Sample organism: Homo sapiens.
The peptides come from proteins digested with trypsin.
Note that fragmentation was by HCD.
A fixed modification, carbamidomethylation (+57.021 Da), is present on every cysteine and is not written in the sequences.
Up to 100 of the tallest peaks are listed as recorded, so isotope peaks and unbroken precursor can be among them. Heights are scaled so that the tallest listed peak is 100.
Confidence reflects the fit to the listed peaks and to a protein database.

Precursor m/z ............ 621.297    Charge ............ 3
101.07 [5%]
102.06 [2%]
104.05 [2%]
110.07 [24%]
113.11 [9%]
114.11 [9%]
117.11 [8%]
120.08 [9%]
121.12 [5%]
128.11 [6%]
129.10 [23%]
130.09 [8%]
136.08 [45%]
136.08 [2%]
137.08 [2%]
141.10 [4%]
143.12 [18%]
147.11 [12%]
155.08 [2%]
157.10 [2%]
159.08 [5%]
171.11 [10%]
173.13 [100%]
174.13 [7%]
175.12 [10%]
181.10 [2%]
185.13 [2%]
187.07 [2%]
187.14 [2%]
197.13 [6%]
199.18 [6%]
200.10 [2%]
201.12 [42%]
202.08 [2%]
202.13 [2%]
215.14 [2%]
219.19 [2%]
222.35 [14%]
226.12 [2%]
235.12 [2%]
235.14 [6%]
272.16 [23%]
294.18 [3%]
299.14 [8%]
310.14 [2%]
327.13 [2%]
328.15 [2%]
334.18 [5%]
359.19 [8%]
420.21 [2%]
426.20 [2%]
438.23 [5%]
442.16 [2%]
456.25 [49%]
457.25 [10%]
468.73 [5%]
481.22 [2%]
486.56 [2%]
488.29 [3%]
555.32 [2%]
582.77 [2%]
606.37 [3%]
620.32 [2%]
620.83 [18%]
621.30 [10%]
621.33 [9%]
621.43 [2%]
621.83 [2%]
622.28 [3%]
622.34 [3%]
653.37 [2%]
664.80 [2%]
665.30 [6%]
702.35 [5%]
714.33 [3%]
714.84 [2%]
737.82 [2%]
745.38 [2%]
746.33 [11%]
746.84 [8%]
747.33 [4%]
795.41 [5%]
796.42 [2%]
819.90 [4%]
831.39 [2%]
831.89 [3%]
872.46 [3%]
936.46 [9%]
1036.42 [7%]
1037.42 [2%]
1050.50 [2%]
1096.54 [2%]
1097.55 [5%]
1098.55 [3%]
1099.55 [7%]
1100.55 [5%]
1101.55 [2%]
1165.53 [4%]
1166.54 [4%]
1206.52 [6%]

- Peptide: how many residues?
  Residues: 16.

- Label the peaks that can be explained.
  147.11,y1 +K
359.19,y3 +PD
456.25,y4 +P
555.32,y5 +V
702.35,y6 +M(ox)
420.21,y7^2+ +H
936.46,y8 +P
468.73,y8^2+
1050.50,y9 +N
1165.53,y10 +D
664.80,y11^2+ +Y
746.33,y12^2+ +Y
831.39,y14^2+ +AV
201.12,b2 +SI
272.16,b3 +A
129.10,y1-H2O
130.09,y1-NH3
438.23,y4-H2O
872.46,y8-CH4SO
714.33,y12-CH4SO^2+
737.82,y12-NH3^2+
173.13,a2
621.30,p^3+
143.12,AV-CO internal
171.11,AV internal
185.13,IA internal
197.13,VP internal
235.12,PH internal
294.18,VPP internal
299.14,YY-CO internal
310.14,PPD internal
327.13,YY internal
334.18,AVY internal
442.16,YYD internal
481.22,PHM(ox)V internal
104.05,imm(M)
110.07,imm(H)
136.08,imm(Y)
137.08,imm(Y) isotope
174.13,a2 isotope
202.13,b2 isotope
457.25,y4 isotope
714.84,y12-CH4SO^2+ isotope
746.84,y12^2+ isotope
747.33,y12^2+ 2nd isotope
831.89,y14^2+ isotope
1166.54,y10 isotope

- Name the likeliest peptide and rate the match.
  SIAVYYDNPHM(ox)VPPDK
Match confidence: 99%

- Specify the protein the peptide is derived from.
  Testis-expressed protein 264 (TEX264, Q9Y6I9), residues 76 to 91.

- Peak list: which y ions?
  y1, y3, y4, y5, y6, y7, y8, y9, y10, y11, y12 and y14.